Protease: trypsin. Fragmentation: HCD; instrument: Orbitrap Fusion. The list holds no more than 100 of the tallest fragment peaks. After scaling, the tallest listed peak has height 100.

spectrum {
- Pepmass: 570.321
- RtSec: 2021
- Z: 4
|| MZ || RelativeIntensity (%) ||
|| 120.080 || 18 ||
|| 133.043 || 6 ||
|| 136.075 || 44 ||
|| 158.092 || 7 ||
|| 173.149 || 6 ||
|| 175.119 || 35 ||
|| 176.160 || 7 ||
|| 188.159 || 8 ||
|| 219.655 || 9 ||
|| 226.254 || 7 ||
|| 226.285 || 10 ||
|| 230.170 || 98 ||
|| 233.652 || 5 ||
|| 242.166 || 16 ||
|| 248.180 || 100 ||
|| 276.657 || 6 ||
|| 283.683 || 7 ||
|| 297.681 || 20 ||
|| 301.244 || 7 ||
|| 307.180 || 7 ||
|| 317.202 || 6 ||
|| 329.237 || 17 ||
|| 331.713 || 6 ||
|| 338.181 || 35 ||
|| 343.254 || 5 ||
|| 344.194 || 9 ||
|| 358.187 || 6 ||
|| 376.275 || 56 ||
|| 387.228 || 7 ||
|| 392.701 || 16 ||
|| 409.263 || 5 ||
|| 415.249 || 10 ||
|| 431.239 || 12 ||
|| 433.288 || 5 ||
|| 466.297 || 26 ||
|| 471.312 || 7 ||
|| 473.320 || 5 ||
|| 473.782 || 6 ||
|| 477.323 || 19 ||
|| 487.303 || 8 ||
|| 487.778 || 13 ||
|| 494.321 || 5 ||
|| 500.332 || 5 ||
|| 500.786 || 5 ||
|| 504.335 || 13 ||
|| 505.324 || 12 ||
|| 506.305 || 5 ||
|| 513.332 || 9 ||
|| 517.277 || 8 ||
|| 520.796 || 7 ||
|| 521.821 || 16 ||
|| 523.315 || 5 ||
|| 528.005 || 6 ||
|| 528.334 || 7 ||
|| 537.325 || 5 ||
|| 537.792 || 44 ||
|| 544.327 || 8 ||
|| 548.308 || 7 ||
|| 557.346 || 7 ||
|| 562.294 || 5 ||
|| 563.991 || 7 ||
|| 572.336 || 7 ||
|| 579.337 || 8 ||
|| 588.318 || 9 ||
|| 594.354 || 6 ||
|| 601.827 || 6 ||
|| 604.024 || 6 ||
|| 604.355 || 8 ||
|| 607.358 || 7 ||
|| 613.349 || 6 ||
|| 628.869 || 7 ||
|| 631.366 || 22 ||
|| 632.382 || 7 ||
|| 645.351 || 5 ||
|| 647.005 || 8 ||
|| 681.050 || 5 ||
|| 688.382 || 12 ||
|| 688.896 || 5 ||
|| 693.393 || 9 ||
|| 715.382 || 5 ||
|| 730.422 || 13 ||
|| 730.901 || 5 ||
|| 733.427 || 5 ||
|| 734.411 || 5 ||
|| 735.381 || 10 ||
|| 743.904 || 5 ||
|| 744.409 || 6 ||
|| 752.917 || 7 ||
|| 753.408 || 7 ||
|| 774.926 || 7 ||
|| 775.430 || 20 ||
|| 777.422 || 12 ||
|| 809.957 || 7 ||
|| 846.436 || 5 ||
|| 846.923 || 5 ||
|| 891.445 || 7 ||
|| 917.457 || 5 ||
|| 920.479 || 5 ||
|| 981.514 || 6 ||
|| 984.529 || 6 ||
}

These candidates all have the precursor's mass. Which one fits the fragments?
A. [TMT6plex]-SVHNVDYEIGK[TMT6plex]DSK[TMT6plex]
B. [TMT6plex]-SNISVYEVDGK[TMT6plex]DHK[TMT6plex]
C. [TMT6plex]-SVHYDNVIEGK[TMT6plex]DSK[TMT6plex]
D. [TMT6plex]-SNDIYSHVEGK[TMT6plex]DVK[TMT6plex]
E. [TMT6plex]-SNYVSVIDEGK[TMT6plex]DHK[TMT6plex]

(B)

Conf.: 99%
Annotation: {"230.170": "tag ion", "376.275": "y1", "136.075": "imm Y", "631.366": "b4", "521.821": "y5^2+", "730.422": "b5", "431.239": "b2", "693.393": "y8^2+", "513.332": "y2", "544.327": "b3", "579.337": "y6^2+", "774.926": "y9^2+", "628.869": "y7^2+", "613.349": "b4-H2O", "317.202": "b1"}